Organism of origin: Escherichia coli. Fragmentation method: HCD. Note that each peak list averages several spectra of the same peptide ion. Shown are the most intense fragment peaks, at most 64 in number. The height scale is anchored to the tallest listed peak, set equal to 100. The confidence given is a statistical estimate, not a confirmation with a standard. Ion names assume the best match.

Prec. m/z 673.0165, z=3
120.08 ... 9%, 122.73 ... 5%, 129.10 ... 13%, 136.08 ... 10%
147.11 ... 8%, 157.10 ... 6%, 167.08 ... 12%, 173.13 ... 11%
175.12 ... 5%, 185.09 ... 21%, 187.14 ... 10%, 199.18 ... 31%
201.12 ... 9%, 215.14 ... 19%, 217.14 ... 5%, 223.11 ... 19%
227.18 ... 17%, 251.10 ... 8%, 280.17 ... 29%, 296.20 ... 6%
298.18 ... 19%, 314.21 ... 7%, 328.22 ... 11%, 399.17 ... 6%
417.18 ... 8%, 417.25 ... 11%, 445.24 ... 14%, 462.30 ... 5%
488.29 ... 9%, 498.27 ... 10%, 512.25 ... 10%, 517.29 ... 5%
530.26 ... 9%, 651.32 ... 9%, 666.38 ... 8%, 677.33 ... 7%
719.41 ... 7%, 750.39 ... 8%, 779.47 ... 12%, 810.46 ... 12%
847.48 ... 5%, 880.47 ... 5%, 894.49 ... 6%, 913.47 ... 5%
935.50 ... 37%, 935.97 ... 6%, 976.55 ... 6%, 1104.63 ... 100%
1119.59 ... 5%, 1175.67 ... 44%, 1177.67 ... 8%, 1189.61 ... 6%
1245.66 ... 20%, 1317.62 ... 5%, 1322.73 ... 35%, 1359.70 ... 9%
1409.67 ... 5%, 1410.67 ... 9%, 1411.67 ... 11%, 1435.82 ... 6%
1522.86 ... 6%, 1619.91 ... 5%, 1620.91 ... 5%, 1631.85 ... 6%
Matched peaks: 147.11 y1 +K, 462.30 y4 +TTL, 666.38 y6 +GF, 779.47 y7 +L, 894.49 y8 +D, 1104.63 y10 +PL, 1175.67 y11 +A, 1322.73 y12 +F, 1435.82 y13 +L, 1522.86 y14 +S, 1619.91 y15 +P, 810.46 y15(2+), 935.50 y17(2+) +SY, 129.10 y1-H2O, 280.17 internal PSL-H2O, 298.18 internal PSL, 445.24 internal PSLF, 120.08 imm. F, 136.08 imm. Y, 1620.91 y15 M+1
Assignment: M[Oxidation]SYPSLFAPLDLGFTTLK
Match confidence: confident, 99%
Elemental formula: C95H145N19O27S
Theoretical neutral mass: 2016.0278 Da
Explained intensity: 48%